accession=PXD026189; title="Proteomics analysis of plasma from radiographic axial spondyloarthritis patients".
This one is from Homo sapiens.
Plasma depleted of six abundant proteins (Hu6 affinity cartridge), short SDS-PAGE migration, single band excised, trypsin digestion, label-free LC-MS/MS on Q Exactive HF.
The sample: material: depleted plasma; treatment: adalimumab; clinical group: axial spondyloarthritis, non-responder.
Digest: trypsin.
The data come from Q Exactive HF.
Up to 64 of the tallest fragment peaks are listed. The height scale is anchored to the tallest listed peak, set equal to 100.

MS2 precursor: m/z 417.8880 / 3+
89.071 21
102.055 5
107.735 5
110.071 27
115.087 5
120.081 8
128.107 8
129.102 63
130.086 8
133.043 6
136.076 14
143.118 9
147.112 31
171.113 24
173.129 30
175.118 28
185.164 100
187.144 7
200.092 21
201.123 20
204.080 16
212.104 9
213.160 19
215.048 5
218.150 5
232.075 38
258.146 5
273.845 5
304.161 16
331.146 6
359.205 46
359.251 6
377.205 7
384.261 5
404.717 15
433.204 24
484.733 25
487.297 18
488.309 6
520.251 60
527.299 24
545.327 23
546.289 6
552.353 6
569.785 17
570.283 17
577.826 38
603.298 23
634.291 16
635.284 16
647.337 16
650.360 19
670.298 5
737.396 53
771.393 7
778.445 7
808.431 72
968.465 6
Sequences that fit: {"IVAC(cam)ASYKPSR": 0.99}
Elemental formula: C54H90N16O16S; Theoretical neutral mass: 1250.6441 Da; Matched intensity: 52%; Bonds covered: 9 of 10; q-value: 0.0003; Protein: Complement C5 (C5, P01031); Taxon: Homo sapiens; Order not shown by the fragments: P9-S10
Peak annotations:
ion	m/z
y1	175.118
y3	359.205
y4	487.297
y5	650.360
y6	737.396
y7	808.431
y7^2	404.717
y8	968.465
y8^2	484.733
y9^2	520.251
y10^2	569.785
b2	213.160
a2	185.164
int(VA-CO)	143.118
int(VA)	171.113
int(AC(cam)-CO)	204.080
int(AC(cam))	232.075
C(cam) immonium	133.043
Y immonium	136.076
y10^2 iso1	570.283